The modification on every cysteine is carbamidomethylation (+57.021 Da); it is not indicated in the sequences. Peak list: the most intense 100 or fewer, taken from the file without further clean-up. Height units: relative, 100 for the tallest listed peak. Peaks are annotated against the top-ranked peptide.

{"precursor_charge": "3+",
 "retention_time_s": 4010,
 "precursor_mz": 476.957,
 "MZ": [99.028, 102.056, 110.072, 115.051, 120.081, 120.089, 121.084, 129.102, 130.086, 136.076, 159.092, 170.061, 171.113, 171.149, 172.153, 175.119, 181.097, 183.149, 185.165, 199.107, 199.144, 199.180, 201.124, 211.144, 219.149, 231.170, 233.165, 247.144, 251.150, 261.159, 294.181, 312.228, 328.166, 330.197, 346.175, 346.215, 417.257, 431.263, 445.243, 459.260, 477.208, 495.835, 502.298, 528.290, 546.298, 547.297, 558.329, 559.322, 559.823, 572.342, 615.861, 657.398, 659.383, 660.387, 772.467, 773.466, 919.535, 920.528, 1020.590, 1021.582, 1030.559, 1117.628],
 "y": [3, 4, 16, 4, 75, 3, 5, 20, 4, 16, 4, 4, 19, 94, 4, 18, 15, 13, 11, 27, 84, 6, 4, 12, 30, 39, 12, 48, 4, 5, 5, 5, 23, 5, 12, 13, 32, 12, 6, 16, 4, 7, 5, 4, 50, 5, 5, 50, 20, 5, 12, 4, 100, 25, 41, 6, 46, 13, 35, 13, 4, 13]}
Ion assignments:
imm E: 102.056
imm F: 120.081
imm F iso1: 121.084
int. PT-CO: 171.113
a2: 171.149
a2 iso1: 172.153
y1: 175.119
int. PT-H2O: 181.097
int. LP-CO: 183.149
int. PT: 199.107
b2: 199.144
int. LP: 211.144
int. FI-CO: 233.165
int. FI: 261.159
b3: 312.228
int. PTF-H2O: 328.166
y4²⁺: 330.197
int. PTF: 346.175
y2: 417.257
int. LPTF: 459.260
y3-H2O: 528.290
y3: 546.298
y3 iso1: 547.297
y8²⁺: 559.322
y8²⁺ iso1: 559.823
int. PTFIL: 572.342
y9²⁺: 615.861
b6: 657.398
y4: 659.383
y4 iso1: 660.387
y5: 772.467
y5 iso1: 773.466
y6: 919.535
y7: 1020.590
y8: 1117.628
Best candidate: VVLPTFILEK[+114.0429]R
Estimated probability: 99%
Matched intensity: 75%
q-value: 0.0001

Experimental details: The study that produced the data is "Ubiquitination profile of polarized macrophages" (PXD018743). Derived from Mus musculus. Recorded for this sample: material: macrophages; treatment: vehicle (PBS); extract: K-ε-GG ubiquitin remnant peptide enrichment. Protease: trypsin. Setup: Q Exactive, HCD.